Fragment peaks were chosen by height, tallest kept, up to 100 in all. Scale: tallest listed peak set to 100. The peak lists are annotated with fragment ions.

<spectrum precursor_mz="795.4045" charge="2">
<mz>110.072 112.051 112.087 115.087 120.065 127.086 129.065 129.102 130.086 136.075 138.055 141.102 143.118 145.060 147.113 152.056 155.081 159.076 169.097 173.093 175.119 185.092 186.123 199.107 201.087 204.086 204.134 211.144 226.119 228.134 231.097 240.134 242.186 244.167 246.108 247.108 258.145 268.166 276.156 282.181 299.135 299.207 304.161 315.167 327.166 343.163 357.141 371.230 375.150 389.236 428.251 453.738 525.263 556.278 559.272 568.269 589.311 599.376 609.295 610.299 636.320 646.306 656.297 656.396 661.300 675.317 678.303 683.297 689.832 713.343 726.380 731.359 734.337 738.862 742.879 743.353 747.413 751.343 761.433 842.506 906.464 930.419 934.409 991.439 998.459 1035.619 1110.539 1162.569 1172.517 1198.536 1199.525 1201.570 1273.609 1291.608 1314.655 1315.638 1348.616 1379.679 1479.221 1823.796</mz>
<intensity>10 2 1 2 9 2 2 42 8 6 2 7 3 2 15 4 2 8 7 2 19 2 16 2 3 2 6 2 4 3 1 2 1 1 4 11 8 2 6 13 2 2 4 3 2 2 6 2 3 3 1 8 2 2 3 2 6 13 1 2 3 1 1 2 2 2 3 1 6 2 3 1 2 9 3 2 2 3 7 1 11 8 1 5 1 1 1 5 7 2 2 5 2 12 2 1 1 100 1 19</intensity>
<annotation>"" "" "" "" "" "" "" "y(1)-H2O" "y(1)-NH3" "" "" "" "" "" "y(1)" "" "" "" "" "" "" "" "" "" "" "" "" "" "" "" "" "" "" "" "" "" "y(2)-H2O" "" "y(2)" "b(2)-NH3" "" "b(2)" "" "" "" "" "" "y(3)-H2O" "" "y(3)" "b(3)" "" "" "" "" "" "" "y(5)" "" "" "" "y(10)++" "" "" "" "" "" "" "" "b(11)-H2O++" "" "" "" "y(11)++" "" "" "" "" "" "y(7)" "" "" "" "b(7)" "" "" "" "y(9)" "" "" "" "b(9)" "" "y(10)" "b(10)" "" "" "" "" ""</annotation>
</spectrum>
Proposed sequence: LK(cam)EC(cam)C(cam)DKPLLEK [0.55]; (cam)-LKEC(cam)C(cam)DKPLLEK [0.15]
Positional isomers that this scan does not fully resolve.
Precursor neutral mass: 1588.794 Da

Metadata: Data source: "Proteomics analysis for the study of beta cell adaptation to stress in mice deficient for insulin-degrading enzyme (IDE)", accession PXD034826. The material is from Mus musculus. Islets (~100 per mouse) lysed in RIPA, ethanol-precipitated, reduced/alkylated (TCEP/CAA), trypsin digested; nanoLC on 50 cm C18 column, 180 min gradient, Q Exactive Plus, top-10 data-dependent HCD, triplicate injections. Experimental condition: strain: NOD; material: pancreatic islets. The proteins were cleaved with trypsin. These are deconvoluted peaks, so an ion of higher charge, the precursor included, can appear at its 1+ m/z.